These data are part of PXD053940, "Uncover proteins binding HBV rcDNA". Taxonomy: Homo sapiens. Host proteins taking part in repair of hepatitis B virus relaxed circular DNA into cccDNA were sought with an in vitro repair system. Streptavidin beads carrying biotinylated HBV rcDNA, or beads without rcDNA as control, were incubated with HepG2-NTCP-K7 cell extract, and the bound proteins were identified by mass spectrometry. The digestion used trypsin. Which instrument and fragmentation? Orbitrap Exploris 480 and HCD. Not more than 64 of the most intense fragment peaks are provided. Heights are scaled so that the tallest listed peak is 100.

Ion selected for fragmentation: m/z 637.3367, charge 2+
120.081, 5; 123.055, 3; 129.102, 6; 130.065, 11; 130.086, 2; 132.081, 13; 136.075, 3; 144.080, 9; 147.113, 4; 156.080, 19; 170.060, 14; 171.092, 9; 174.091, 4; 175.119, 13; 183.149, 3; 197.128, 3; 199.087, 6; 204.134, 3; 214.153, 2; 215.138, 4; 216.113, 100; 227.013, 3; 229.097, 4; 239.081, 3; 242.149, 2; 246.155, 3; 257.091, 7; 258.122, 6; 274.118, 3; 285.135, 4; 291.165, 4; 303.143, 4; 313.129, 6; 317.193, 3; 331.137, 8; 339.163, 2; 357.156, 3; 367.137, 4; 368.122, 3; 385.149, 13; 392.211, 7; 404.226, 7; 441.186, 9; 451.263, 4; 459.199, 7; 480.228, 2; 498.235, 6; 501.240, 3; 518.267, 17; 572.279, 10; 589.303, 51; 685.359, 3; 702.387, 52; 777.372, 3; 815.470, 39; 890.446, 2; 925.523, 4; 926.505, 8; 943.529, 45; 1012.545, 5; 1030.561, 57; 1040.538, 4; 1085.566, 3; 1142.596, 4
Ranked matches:
  (cam)-WSQLLANSAAR, probability 85%
Modified residues: carbamidomethylation on the N-terminus
Chemical formula: C55H88N18O17
Intensity explained: 68%
Bonds covered: 10 of 10
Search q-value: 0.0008
Neutral mass: 1272.659 Da
Ion assignments:
ion	m/z
y1	175.119
y2	246.155
y3	317.193
y4	404.226
y5	518.267
y6	589.303
y7	702.387
y8	815.470
y9	943.529
y10	1030.561
b2	331.137
b3	459.199
b4	572.279
b5	685.359
y5-NH3	501.240
y9-H2O	925.523
y9-NH3	926.505
y10-H2O	1012.545
b2-H2O	313.129
b3-H2O	441.186
a1	216.113
a2	303.143
int. QL-CO	214.153
int. QL	242.149